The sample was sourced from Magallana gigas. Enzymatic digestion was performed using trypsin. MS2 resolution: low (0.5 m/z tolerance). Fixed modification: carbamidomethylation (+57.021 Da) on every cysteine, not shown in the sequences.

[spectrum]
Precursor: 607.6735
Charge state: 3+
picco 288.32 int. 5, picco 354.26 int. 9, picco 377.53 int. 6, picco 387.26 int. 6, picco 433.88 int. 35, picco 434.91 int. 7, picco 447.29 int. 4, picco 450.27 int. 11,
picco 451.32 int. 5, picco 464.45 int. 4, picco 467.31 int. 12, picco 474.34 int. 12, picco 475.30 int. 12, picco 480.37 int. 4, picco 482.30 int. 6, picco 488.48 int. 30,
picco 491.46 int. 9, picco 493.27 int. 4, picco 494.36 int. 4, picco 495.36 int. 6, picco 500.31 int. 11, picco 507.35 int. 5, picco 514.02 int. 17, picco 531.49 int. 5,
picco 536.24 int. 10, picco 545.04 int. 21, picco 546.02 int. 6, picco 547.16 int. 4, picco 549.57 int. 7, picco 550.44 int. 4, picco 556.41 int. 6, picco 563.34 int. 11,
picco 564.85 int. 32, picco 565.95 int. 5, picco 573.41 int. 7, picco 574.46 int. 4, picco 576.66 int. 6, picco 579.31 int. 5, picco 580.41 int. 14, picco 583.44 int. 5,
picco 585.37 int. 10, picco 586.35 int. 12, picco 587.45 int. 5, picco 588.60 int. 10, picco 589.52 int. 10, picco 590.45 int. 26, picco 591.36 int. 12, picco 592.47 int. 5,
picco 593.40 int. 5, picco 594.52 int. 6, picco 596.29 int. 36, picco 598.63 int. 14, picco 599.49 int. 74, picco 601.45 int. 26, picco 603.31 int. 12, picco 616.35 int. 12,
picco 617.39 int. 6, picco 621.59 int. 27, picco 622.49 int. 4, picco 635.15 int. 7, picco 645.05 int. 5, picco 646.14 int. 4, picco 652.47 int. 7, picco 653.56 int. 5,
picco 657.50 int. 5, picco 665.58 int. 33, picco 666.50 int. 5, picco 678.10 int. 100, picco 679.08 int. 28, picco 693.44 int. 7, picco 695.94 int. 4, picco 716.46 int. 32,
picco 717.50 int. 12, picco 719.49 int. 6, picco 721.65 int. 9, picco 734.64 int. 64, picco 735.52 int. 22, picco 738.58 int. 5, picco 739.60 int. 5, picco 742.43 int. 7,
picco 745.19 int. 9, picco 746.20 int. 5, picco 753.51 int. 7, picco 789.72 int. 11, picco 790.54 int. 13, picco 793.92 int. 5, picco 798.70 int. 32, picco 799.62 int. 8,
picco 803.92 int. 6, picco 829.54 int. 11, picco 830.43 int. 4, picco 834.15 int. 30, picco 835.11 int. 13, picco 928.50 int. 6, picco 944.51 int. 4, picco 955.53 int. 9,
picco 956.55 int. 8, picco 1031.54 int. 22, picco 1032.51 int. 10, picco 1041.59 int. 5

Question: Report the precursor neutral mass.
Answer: A neutral mass of 1819.999 Da follows from (m/z − 1.00728) × 3.

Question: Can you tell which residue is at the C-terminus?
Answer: Arginine [R].

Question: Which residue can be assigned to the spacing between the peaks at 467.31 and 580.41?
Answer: The interval measures 113.10 and matches leucine or isoleucine (L/I), residue mass 113.08.

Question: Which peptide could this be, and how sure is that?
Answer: GPAQIIIFDIHALQER
Probability correct: 0.99

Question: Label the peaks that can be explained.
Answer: 678.10 = y11++, 734.64 = y12++, 433.88 = y7++, 798.70 = y13++, 564.85 = y9++, 834.15 = y14++, 621.59 = y10++, 580.41 = b6, 616.35 = y5, 603.31 = b11++, 467.31 = b5, 563.34 = b6-NH3, 450.27 = b5-NH3, 955.53 = b9, 491.46 = y8++, 354.26 = b4, 753.51 = y6, 693.44 = b7, 617.39 = y5 M+1